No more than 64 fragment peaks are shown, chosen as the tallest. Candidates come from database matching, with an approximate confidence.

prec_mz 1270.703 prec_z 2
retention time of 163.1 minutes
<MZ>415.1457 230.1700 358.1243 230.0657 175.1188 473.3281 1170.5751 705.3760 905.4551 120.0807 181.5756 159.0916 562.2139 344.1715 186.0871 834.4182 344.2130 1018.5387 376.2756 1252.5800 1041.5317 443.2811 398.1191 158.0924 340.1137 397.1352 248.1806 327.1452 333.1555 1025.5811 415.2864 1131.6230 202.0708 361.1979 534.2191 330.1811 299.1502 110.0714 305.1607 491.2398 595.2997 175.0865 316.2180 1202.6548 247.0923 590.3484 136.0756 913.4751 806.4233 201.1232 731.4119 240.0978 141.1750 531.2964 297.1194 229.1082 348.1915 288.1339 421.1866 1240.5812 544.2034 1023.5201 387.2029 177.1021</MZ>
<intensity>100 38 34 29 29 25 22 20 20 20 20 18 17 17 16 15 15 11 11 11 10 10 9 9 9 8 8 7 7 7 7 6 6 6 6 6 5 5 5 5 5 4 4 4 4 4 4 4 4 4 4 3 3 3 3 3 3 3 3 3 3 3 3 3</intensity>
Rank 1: (tmt)-NVFDEAILAALEPPETQPK(tmt), probability 99%
Molecular formula: C110[13C]8H188N24[15N]2O35
Explained intensity: 31%
Cleavages seen: 12 of 18
Protein match: Isoform 1 of Cell division control protein 42 homolog (Cdc42, P60766-1)
Organism: Mus musculus
Precursor neutral mass: 2539.391 Da
Ion assignments:
120.0807  immonium F
230.1700  whole tag
316.2180  a1
344.2130  b1
376.2756  y1
415.2864  a2
443.2811  b2
473.3281  y2
590.3484  b3
705.3760  b4
806.4233  a5
834.4182  b5
905.4551  b6
1018.5387  b7
1025.5811  y7
1131.6230  b8
1202.6548  b9

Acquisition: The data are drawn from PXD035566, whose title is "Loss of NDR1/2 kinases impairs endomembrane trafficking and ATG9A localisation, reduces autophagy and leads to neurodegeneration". The sample was obtained from Mus musculus. Experimental condition: strain: C57BL/6J background; material: hippocampus; time: postnatal day 20; extract: total proteome (phospho-enrichment flow-through), high-pH reversed-phase fraction; tmt mix: 5 control and 5 Ndr1/2 double knockout hippocampi; fraction: high-pH fraction 4. The proteins underwent trypsin digestion. The fragmentation method was HCD, and the measurements were made on Orbitrap Eclipse.